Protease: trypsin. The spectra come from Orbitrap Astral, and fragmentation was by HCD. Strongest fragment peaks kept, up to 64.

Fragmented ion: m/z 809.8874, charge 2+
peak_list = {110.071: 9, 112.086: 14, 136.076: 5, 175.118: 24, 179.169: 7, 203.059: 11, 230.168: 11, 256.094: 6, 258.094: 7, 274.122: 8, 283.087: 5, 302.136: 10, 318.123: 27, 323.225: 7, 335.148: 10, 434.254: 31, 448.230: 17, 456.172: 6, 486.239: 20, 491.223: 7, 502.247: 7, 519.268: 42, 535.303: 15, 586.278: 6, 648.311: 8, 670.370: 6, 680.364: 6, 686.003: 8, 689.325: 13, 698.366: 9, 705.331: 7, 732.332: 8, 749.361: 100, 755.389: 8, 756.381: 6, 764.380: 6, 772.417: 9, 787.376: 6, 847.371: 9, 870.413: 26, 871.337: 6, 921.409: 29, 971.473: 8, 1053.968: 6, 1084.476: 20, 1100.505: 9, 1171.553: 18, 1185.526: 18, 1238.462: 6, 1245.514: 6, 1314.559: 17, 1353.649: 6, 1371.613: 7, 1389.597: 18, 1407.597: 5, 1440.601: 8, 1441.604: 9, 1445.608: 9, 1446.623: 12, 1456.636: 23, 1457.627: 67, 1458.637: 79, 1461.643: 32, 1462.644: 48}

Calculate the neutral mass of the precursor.
1617.760 Da, found by subtracting 1.00728 from the m/z and multiplying the difference by 2.

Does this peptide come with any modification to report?
Yes, it is modified: a TMTpro tag on the N-terminus and carbamidomethylation on C10.

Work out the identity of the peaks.
175.118 is y1 | 335.148 is y2 | 448.230 is y3 | 519.268 is y4 | 648.311 is y5 | 749.361 is y6 | 921.409 is y8 | 1084.476 is y9 | 1185.526 is y10 | 434.254 is b1 | 535.303 is b2 | 698.366 is b3 | 755.389 is b4 | 870.413 is b5 | 971.473 is b6 | 1100.505 is b7 | 1171.553 is b8 | 318.123 is y2-NH3 | 502.247 is y4-NH3 | 732.332 is y6-NH3 | 847.371 is y7-NH3 | 680.364 is b3-H2O | 670.370 is a3 | 274.122 is IC(+57.02) internal | 302.136 is TEA internal | 112.086 is Imm-R-NH3 | 136.076 is Imm-Y

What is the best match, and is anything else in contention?
(+304.21)-ETYGDTEAIC(+57.02)R (confidence 99%)

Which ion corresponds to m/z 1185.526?
m/z 1185.526, ion y10, the last 10 residues (TYGDTEAICR), charge 1+.